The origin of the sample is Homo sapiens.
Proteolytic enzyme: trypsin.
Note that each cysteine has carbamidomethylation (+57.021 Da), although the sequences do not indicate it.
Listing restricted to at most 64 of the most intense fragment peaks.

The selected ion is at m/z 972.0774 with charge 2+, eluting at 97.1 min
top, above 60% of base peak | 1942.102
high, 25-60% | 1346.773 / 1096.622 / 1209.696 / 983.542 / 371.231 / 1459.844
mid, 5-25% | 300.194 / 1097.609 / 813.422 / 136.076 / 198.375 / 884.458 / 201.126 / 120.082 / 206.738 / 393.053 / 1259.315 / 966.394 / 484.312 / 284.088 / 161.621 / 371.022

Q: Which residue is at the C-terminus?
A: The residue is arginine (R).

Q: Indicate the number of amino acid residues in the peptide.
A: Residue count: 17.

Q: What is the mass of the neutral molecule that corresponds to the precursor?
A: A neutral mass of 1942.140 Da follows from (m/z − 1.00728) × 2.

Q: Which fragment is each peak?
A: 1346.773: y11; 1096.622: y9; 1209.696: y10; 983.542: y8; 371.231: b4; 1459.844: y12; 300.194: b3; 813.422: y6; 136.076: immonium Y; 884.458: y7; 201.126: b2; 120.082: immonium F; 484.312: b5

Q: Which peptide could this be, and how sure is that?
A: SLVAILHLLVALSQYFR (secure)

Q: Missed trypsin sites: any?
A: Missed cleavages: none.